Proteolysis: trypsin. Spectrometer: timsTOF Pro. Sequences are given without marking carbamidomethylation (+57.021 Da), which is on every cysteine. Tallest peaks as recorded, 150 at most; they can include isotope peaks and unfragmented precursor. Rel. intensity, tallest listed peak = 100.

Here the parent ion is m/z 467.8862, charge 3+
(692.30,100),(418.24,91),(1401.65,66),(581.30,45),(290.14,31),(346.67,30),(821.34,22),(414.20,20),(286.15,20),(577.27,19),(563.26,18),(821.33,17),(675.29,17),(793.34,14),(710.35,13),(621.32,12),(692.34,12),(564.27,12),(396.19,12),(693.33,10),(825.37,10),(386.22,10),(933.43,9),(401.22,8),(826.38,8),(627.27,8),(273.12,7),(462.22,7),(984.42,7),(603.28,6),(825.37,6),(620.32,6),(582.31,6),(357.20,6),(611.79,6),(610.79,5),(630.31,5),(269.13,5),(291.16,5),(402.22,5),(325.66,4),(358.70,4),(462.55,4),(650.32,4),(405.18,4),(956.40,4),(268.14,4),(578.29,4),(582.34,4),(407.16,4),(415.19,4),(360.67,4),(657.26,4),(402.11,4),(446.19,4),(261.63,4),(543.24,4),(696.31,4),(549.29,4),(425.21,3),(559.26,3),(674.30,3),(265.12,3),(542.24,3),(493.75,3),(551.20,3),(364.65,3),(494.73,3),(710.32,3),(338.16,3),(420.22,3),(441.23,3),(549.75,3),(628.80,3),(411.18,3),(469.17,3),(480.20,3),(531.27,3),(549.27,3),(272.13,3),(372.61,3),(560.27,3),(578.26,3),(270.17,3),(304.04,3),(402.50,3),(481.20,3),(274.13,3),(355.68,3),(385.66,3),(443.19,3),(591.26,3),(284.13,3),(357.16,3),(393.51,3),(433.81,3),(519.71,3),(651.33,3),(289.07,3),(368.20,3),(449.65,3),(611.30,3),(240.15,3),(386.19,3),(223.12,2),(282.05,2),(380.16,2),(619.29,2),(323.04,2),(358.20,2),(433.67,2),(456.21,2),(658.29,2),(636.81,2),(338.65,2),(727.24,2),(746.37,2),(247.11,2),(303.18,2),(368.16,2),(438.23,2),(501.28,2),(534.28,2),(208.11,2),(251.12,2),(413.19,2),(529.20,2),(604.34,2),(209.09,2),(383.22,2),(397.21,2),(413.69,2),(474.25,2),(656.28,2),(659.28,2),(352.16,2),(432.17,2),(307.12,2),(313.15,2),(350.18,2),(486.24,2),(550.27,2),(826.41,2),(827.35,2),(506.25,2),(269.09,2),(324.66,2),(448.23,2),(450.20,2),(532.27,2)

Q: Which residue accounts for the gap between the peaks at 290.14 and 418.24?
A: Gap 128.10: lysine (K), residue mass 128.09.

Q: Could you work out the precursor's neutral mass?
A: Multiplying (m/z − 1.00728) by 3 gives a neutral mass of 1400.637 Da.

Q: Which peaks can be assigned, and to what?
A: 290.14 y2+, 418.24 y3+, 581.30 y4+, 291.16 y4++, 710.35 y5+, 355.68 y5++, 825.37 y6+, 413.19 y6++, 494.73 y7++, 636.81 y9++, 286.15 b2+, 414.20 b3+, 577.27 b4+, 692.30 b5+, 821.34 b6+, 411.18 b6++, 984.42 b7+, 272.13 y2-H2O+, 273.12 y2-NH3+, 401.22 y3-NH3+, 692.34 y5-H2O+, 346.67 y5-H2O++, 549.75 y8-H2O++, 268.14 b2-H2O+, 269.13 b2-NH3+, 396.19 b3-H2O+, 559.26 b4-H2O+, 674.30 b5-H2O+, 675.29 b5-NH3+, 386.22 a3+, 793.34 a6+, 462.22 precursor-NH3+++, 1401.65 precursor+, 407.16 int QYD, 448.23 int RQY, 563.26 int RQYD, 413.69 y6++ iso1, 462.55 precursor-NH3+++ iso1, 582.31 y4+ iso1

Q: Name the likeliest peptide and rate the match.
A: ERQYDEYKDR
P(correct): 0.99
Alternative assignments: nothing close